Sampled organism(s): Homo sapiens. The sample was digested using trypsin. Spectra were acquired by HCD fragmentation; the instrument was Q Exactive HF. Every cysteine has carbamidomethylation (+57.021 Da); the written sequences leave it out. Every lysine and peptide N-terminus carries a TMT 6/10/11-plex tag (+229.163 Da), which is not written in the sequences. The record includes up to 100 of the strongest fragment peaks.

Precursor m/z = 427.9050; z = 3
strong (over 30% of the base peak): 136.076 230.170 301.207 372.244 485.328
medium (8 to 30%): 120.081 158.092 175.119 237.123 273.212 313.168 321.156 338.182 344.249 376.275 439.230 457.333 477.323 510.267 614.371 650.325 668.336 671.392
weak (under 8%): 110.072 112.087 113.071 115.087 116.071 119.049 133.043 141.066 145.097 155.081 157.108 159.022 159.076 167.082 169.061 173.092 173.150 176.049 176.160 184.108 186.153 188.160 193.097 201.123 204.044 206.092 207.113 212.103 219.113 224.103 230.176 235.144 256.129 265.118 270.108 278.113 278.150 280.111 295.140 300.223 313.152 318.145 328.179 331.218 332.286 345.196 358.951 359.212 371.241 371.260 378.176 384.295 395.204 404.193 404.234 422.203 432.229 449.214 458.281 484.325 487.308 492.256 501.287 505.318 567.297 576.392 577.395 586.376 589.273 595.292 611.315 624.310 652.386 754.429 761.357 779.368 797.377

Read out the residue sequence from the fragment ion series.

A neutral mass of 1280.693 Da follows from the precursor at m/z 427.9050 with charge 3+.

Start at 19.018 (water plus a proton) and follow the y series from the C-terminus:
y1 175.119: +156.101 = R
y2 338.182: +163.063 = Y
y3 439.230: +101.048 = T
y4 510.267: +71.037 = A
y5 611.315: +101.048 = T
y6 668.336: +57.021 = G
y7 797.377: +129.041 = E
Going from the last y ion to the whole peptide (MH+): 484.32 = possibly R + V, after taking off the terminal +229.16 (order not shown)

From the N-terminus, the b series, with one proton (1.007) as its origin:
b1 301.207: +300.200 = A with the terminal +229.16
b2 372.244: +71.037 = A
b3 485.328: +113.084 = L/I
b4 614.371: +129.043 = E
b5 671.392: +57.021 = G

Result: AALEGTATYR, 1280.693 Da (calculated). The ladders do not distinguish L from I.

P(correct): 0.99
Explained peaks: {"112.087": "immonium R-NH3", "136.076": "immonium Y", "141.066": "int. GT-H2O", "145.097": "int. TA-CO", "155.081": "int. TA-H2O", "157.108": "y(1)-H2O", "158.092": "y(1)-NH3", "159.076": "int. GT", "173.092": "int. TA", "175.119": "y(1)", "230.170": "intact tag", "237.123": "int. TY-CO", "265.118": "int. TY", "273.212": "a(1)", "301.207": "b(1)", "321.156": "y(2)-NH3", "338.182": "y(2)", "344.249": "a(2)", "372.244": "b(2)", "422.203": "y(3)-NH3", "439.230": "y(3)", "457.333": "a(3)", "485.328": "b(3)", "492.256": "y(4)-H2O", "510.267": "y(4)", "586.376": "a(4)", "611.315": "y(5)", "614.371": "b(4)", "650.325": "y(6)-H2O", "668.336": "y(6)", "671.392": "b(5)", "754.429": "b(6)-H2O", "779.368": "y(7)-H2O", "797.377": "y(7)"}